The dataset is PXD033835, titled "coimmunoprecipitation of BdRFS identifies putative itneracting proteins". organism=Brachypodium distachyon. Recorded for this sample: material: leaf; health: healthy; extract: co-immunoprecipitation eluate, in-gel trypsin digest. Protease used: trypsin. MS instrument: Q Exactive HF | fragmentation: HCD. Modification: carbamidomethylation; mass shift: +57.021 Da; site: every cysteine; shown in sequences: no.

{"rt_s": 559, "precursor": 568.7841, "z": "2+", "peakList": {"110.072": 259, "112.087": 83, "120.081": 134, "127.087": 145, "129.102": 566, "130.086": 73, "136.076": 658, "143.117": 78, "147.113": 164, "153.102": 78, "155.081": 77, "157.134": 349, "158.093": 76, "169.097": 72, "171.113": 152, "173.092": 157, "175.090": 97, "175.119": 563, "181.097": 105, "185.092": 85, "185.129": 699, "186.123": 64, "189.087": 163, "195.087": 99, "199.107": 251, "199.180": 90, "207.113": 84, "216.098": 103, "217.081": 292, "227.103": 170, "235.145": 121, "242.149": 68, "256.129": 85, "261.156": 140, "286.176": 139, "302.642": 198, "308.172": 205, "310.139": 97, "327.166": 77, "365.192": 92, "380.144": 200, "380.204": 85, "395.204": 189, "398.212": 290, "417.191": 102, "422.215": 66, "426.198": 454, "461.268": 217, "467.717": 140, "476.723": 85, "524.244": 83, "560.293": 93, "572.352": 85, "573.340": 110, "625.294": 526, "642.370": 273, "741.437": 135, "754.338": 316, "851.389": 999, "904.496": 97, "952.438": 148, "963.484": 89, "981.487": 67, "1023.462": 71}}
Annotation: R-NH3 immonium 112.087 | Y immonium 136.076 | int AT-H2O 155.081 | a2 157.134 | y1-NH3 158.093 | int TP-CO 171.113 | int AT 173.092 | y1 175.119 | int TP-H2O 181.097 | b2 185.129 | int TP 199.107 | int PE 227.103 | b3 286.176 | y3 395.204 | y7-H2O^2 417.191 | y7^2 426.198 | y8-H2O^2 467.717 | y8^2 476.723 | y4 524.244 | y5 625.294 | y6 754.338 | y7 851.389 | y8 952.438
Potential peptides: {"LATPETEYGR": "99%"}
Mods: none
Theoretical neutral mass: 1135.5510 Da
Mass error: +2.4 ppm
Bond coverage: 7 of 9
Measured neutral mass: 1135.554 Da